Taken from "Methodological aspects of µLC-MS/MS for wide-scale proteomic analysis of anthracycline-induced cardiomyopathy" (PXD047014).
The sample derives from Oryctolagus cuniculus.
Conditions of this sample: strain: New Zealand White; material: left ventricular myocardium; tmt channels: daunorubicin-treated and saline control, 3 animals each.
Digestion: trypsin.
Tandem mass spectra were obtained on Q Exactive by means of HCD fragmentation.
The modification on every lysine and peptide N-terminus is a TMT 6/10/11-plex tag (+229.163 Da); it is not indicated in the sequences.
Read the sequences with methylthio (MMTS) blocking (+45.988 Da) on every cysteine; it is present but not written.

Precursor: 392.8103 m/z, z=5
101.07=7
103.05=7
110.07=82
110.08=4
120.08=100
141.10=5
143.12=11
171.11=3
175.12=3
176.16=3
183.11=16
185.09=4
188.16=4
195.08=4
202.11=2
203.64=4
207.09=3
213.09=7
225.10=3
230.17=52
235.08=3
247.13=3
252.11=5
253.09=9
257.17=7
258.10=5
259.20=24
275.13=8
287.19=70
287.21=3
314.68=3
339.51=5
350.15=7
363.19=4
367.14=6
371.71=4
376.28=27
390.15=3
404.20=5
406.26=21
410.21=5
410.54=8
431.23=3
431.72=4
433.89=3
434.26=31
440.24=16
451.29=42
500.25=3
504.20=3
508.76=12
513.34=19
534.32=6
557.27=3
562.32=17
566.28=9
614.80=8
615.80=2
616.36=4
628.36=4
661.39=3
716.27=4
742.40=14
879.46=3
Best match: GFQVAPDHHNDHK (prob. 99%)
Modifications: only the fixed ones
Chemical formula: C81[13C]8H132N24[15N]2O24
Intensity explained: 84%
Cleavages seen: 12 of 12
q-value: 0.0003
Protein match: Cytoplasmic aconitate hydratase (ACO1, Q01059)
Taxon: Oryctolagus cuniculus
Order taken from the database: none
Peak assignments:
m/z 120.08: imm. F
m/z 110.07: imm. H
m/z 287.19: b1
m/z 230.17: tag ion
m/z 434.26: b2
m/z 376.28: y1
m/z 259.20: a1
m/z 406.26: a2
m/z 513.34: y2
m/z 562.32: b3
m/z 440.24: y5^2
m/z 742.40: y4
m/z 508.76: y6^2
m/z 143.12: int. VA-28
m/z 253.09: int. DH
m/z 566.28: y7^2
m/z 614.80: y8^2
m/z 275.13: int. HH
m/z 410.54: y8^3 M+1
m/z 101.07: imm. Q
m/z 257.17: y2^2
m/z 213.09: int. PD
m/z 350.15: int. PDH
m/z 534.32: a3
m/z 367.14: int. HND
m/z 410.21: y8^3
m/z 339.51: y6^3
m/z 252.11: int. HN
m/z 185.09: int. PD-28
m/z 431.72: y5-17^2
m/z 628.36: y3
m/z 363.19: y4-17^2
m/z 716.27: int. PDHHND
m/z 371.71: y4^2
m/z 171.11: int. VA
m/z 504.20: int. DHHN
m/z 433.89: y9^3
m/z 431.23: y5-18^2
m/z 500.25: y6-17^2
m/z 557.27: y7-18^2
m/z 247.13: int. HH-28
m/z 879.46: y5
m/z 225.10: int. DH-28
m/z 390.15: int. DHH
m/z 661.39: b4
m/z 314.68: y3^2